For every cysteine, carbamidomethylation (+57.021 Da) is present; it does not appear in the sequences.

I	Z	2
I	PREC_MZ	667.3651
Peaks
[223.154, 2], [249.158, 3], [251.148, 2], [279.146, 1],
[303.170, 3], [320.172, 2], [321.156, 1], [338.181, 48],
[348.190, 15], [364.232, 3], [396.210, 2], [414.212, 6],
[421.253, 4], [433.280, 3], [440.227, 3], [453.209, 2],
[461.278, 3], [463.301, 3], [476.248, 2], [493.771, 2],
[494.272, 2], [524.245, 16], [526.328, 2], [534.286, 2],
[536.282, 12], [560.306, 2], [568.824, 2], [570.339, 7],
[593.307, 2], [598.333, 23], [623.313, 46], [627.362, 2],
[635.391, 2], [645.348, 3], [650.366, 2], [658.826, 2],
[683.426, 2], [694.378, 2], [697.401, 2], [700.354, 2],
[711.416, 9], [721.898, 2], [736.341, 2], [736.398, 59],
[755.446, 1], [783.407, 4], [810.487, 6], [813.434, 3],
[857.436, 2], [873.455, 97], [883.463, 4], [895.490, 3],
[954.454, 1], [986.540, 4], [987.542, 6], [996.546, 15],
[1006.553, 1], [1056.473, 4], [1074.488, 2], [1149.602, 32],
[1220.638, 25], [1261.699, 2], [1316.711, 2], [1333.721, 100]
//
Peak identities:
223.154	internal IH-CO
251.148	internal IH
320.172	y2-H2O
321.156	y2-NH3
338.181	y2
348.190	b3
364.232	internal IHL
414.212	internal YIH
421.253	internal HLVA
433.280	a4
453.209	y3
461.278	b4
463.301	internal IHLV
493.771	y8++
494.272	y8++ isotope
524.245	y4
570.339	a5
598.333	b5
623.313	y5
683.426	a6
711.416	b6
736.398	y6
810.487	b7
873.455	y7
986.540	y8
996.546	b9
1149.602	y9
1220.638	y10
1333.721	precursor
Shortlist:
1) IAYIHLVADYR (confidence 99%)
Chemical formula: C63H96N16O16; Calculated mass: 1332.7190 Da; Bond coverage: 9 of 10; Protein match: Ubiquitin-protein ligase E3C (Ube3c, Q80U95); Residues whose order the peaks leave open: Y10-R11

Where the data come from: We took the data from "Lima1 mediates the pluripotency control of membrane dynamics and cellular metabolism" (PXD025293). organism=Mus musculus. Experimental condition: treatment: proximity-dependent biotinylation of Lima1 interactors; extract: anti-biotin antibody enrichment of biotinylated peptides. The sample was digested using trypsin. Instrument | timsTOF Pro. Where isotope peaks gave a fragment's charge, it was converted to its singly charged m/z.